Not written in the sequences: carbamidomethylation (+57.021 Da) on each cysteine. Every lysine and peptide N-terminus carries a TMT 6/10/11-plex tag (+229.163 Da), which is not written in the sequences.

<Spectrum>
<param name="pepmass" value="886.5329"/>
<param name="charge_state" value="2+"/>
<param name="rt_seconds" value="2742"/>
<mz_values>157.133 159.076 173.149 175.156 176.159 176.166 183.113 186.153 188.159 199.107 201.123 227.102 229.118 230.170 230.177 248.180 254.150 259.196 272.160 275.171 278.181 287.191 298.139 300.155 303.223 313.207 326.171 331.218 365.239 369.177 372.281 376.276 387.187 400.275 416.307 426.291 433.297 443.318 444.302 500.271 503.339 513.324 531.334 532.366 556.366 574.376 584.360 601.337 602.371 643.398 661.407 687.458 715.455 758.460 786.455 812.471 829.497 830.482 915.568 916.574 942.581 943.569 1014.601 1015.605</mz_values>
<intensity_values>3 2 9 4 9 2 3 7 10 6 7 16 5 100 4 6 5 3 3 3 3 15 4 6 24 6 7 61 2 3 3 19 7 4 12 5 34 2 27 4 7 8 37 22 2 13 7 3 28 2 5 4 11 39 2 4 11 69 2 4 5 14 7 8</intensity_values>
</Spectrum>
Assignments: int. SA = 159.076, int. IS-H2O = 183.113, int. PE-CO = 199.107, int. IS = 201.123, int. PE = 227.102, int. LD = 229.118, intact tag = 230.170, int. ISA-H2O = 254.150, int. ISA = 272.160, int. APE = 298.139, int. ALD = 300.155, a1 = 303.223, int. PEV = 326.171, b1 = 331.218, y1 = 376.276, int. SALD = 387.187, a2 = 416.307, b2-H2O = 426.291, y2 = 433.297, b2 = 444.302, a3 = 503.339, b3-H2O = 513.324, b3 = 531.334, y3 = 532.366, a4 = 574.376, b4-H2O = 584.360, b4 = 602.371, y4-H2O = 643.398, y4 = 661.407, a5 = 687.458, b5 = 715.455, y5 = 758.460, b6-H2O = 812.471, y6 = 829.497, b6 = 830.482, a7 = 915.568, y7 = 942.581, b7 = 943.569, b8 = 1014.601, b8 13C = 1015.605
First choice: TISALDLAPEVGK
Confidence in the match: firm
Elemental formula: C74[13C]8H140N16[15N]2O24
Precursor mass error: +0.9 ppm
Bond coverage: 12 of 12
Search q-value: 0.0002
Measured neutral mass: 1771.051 Da

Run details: The specimen is from Rattus norvegicus. The sample: material: whole brain. The digest was prepared with trypsin. Measured on Orbitrap Fusion (HCD).